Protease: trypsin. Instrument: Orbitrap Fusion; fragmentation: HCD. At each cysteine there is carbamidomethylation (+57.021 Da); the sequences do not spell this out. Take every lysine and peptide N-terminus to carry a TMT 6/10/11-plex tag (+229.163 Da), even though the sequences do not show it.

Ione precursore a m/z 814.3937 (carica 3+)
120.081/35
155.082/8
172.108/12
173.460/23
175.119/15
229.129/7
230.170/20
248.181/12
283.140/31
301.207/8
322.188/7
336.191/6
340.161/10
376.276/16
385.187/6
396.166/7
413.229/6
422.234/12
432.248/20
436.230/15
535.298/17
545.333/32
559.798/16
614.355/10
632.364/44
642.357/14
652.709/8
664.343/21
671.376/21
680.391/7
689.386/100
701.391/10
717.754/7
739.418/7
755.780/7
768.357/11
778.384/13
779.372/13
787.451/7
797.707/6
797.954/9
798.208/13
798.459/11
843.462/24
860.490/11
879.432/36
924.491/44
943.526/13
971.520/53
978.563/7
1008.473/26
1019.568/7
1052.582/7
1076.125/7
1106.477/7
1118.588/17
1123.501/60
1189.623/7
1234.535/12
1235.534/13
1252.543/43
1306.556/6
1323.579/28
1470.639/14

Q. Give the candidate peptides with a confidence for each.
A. AMLSGPGQFAEN[Deamidated]ETNEVNFR
Conf.: 0.99
Other possibilities: n/a

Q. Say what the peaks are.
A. 175.119 = y(1)+; 322.188 = y(2)+; 436.230 = y(3)+; 535.298 = y(4)+; 664.343 = y(5)+; 778.384 = y(6)+; 879.432 = y(7)+; 1008.473 = y(8)+; 1123.501 = y(9)+; 1252.543 = y(10)+; 1323.579 = y(11)+; 1470.639 = y(12)+; 301.207 = b(1)+; 432.248 = b(2)+; 545.333 = b(3)+; 632.364 = b(4)+; 689.386 = b(5)+; 843.462 = b(7)+; 971.520 = b(8)+; 1118.588 = b(9)+; 1189.623 = b(10)+; 1106.477 = y(9)-NH3+; 1234.535 = y(10)-H2O+; 1306.556 = y(11)-NH3+; 614.355 = b(4)-H2O+; 671.376 = b(5)-H2O+; 943.526 = a(8)+; 155.082 = internal GP; 283.140 = internal PGQ; 340.161 = internal GPGQ; 120.081 = imm F; 230.170 = tag ion; 1235.534 = y(10)-H2O+ isotope

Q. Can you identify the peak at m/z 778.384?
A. m/z 778.384 is identified as y(6)+, representing the last 6 residues (NEVNFR), charge 1+.

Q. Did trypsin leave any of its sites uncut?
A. Zero.